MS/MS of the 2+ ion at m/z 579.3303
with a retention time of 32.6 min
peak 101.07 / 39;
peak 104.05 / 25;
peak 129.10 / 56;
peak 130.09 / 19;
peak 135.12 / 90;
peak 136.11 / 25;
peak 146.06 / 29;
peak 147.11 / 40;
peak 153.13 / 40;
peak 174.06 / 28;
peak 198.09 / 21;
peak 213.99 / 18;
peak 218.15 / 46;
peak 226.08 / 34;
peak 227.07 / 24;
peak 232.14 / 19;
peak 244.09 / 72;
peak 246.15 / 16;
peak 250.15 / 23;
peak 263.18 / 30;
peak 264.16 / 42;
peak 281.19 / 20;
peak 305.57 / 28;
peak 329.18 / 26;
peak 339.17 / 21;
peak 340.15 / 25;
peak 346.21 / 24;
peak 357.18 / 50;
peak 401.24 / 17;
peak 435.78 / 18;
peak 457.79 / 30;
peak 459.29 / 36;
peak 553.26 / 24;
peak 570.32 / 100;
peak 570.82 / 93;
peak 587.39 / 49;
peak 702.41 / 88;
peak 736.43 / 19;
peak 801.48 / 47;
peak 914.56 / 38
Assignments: {"570.32": "precursor-H2O^2", "570.82": "precursor-NH3^2", "702.41": "y6", "244.09": "b2", "129.10": "y1-H2O", "357.18": "b3", "587.39": "y5", "801.48": "y7", "218.15": "y2", "147.11": "y1", "101.07": "a1", "914.56": "y8", "459.29": "y4", "226.08": "b2-H2O", "457.79": "y8^2", "329.18": "a3", "340.15": "b3-NH3", "227.07": "b2-NH3", "553.26": "b5-H2O", "346.21": "y3", "339.17": "b3-H2O", "130.09": "y1-NH3", "401.24": "y7^2"}
Leading candidate: QDLVDKLQAK
How sure: 0.99
Modified residues: none | Calculated mass: 1156.6452 Da | Precursor mass error: +0.7 ppm | Precursor neutral mass: 1156.646 Da | Cleavage: one end was not made by the enzyme | Order not shown by the fragments: Q1-D2

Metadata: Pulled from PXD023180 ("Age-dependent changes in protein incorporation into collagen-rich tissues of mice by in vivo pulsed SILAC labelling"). Species of origin: Mus musculus. Conditions of this sample: treatment: pulsed SILAC heavy lysine diet. Proteolysis was carried out with trypsin. Fragmentation technique: HCD.